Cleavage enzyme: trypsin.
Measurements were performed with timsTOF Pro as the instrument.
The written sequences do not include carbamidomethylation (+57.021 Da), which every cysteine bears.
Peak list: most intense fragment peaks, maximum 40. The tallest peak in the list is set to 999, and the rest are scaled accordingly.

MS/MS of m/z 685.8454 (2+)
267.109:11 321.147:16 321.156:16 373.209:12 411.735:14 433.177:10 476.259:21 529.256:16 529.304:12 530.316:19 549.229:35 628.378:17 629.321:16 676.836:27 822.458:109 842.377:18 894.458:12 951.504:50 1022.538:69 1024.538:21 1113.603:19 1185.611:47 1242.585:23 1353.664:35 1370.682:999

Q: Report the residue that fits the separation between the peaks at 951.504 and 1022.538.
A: The spacing of 71.034 matches alanine (A), whose residue mass is 71.037.

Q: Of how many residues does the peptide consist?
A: 13 amino acid residues.

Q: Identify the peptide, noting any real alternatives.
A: GGAYAEHGVRPEK, firm

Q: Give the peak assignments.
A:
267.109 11 n/a
321.147 16 n/a
321.156 16 n/a
373.209 12 y3
411.735 14 y7++
433.177 10 n/a
476.259 21 y8++
529.256 16 n/a
529.304 12 y4
530.316 19 n/a
549.229 35 b6
628.378 17 y5
629.321 16 n/a
676.836 27 p-H2O++
822.458 109 y7
842.377 18 b9
894.458 12 n/a
951.504 50 y8
1022.538 69 y9
1024.538 21 n/a
1113.603 19 n/a
1185.611 47 y10
1242.585 23 n/a
1353.664 35 n/a
1370.682 999 p

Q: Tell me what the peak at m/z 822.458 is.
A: That's y7 at m/z 822.458, in other words the last 7 residues (HGVRPEK), charge 1+.